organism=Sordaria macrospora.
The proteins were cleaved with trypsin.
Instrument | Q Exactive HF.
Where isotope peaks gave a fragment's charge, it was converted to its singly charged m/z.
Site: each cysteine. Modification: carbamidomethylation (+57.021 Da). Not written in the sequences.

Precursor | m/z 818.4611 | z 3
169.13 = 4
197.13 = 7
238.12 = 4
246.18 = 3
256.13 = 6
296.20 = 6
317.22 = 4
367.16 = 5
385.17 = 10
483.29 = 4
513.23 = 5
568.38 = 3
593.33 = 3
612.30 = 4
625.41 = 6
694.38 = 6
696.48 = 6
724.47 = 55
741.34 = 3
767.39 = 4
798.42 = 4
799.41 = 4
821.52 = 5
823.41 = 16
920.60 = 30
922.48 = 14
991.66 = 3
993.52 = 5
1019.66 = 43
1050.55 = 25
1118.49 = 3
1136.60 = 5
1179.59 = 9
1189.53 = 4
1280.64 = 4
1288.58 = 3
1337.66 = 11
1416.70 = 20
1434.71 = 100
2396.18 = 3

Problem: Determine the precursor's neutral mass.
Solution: By the relation M = (m/z − 1.00728) × 3, M is 2452.361 Da.

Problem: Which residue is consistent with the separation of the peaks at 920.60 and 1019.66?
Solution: The peaks are 99.06 apart, matching valine (V) with residue mass 99.07.

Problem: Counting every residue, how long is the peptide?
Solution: It contains 25 residues.

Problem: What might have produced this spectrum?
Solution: KLAIAAGVPVVPGTEGAVETFEAVK [very strong, 99%]

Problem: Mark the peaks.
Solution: 169.13: internal-VP-CO; 197.13: internal-VP; 238.12: internal-PGT-H2O; 246.18: y2; 256.13: internal-PGT; 296.20: b3-NH3; 317.22: y3; 385.17: internal-PGTE; 513.23: internal-PGTEGA; 568.38: b6; 593.33: y5; 625.41: b7; 694.38: y6; 696.48: a8; 724.47: b8; 767.39: y15²⁺; 821.52: b9; 823.41: y7; 920.60: b10; 922.48: y8; 993.52: y9; 1019.66: b11; 1050.55: y10; 1179.59: y11; 1280.64: y12; 1337.66: y13; 1416.70: y14-H2O; 1434.71: y14

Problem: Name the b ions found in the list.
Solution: b6, b7, b8, b9, b10 and b11.

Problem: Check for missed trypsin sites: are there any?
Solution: The sequence shows 1: after K1.